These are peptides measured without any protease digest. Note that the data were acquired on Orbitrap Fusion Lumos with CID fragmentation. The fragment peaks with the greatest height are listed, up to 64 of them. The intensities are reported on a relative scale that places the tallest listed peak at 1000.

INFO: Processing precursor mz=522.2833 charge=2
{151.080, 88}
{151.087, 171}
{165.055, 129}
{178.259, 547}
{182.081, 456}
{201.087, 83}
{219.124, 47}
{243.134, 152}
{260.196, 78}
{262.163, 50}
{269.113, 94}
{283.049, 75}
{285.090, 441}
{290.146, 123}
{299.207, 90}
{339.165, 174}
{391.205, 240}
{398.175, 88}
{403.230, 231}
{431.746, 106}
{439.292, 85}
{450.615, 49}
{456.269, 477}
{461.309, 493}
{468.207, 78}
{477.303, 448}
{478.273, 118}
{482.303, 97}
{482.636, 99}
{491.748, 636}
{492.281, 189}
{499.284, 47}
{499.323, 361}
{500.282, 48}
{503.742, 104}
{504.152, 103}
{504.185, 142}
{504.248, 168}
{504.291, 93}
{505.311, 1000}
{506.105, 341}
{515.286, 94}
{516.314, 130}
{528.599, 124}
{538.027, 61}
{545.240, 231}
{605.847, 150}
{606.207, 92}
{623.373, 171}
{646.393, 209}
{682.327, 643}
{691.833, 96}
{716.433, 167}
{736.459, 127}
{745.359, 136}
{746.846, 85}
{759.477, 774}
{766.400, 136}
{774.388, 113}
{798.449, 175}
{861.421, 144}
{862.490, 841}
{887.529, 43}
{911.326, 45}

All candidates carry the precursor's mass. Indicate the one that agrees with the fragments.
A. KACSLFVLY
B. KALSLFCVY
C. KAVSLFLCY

C, peptide KAVSLFLCY. b and y ions with a match: 3 for A, 3 for B and 11 for C.

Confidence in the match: very strong
Labelled peaks: b8 862.490, b7 759.477, y1 182.081, y2 285.090, b5 499.323, y4 545.240, b6 646.393, y6 745.359, b8^2 431.746, b5-NH3 482.303, b3 299.207, y3 398.175